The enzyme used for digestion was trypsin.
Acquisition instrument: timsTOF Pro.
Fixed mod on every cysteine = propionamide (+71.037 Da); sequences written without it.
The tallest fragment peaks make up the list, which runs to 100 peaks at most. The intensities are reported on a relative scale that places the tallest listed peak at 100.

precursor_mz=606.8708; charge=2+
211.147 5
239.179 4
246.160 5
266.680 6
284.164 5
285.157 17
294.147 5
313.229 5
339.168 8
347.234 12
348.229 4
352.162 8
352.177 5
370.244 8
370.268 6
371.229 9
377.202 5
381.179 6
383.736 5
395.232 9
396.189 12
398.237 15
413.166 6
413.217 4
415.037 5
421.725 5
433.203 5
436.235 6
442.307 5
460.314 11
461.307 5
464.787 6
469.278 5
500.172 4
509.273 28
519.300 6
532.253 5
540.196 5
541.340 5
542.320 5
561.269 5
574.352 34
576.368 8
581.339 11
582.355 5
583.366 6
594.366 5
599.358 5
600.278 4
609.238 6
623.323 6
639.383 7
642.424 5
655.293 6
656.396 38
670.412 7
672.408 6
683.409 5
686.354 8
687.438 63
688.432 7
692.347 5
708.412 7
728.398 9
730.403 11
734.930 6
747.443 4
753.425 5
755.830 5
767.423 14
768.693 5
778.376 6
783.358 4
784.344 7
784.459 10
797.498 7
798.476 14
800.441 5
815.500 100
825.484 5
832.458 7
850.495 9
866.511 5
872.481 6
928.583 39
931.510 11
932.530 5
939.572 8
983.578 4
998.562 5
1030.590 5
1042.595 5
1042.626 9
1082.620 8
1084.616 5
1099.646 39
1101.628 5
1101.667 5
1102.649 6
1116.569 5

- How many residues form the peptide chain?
  11 residues in total.

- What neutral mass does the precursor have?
  Multiplying (m/z − 1.00728) by 2 gives a neutral mass of 1211.727 Da.

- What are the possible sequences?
  LGNLQLNLLSK [confident, 99%]

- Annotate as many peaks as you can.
  347.234 -> y3; 460.314 -> y4; 574.352 -> y5; 687.438 -> y6; 815.500 -> y7; 928.583 -> y8; 464.787 -> y8^2+; 1042.626 -> y9; 1099.646 -> y10; 285.157 -> b3; 398.237 -> b4; 639.383 -> b6; 753.425 -> b7; 866.511 -> b8; 442.307 -> y4-H2O; 670.412 -> y6-NH3; 797.498 -> y7-H2O; 798.476 -> y7-NH3; 1082.620 -> y10-NH3; 509.273 -> b5-NH3; 370.244 -> a4; 413.217 -> internal GNLQ; 469.278 -> internal NLQL

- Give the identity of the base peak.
  That peak, m/z 815.500, is y7: the last 7 residues (QLNLLSK), charge 1+.

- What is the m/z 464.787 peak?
  That's y8^2+ at m/z 464.787, in other words the last 8 residues (LQLNLLSK), charge 2+.

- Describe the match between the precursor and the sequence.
  Calc. m/z 606.8692, error +2.7 ppm.

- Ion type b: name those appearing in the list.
  b3, b4, b6, b7 and b8.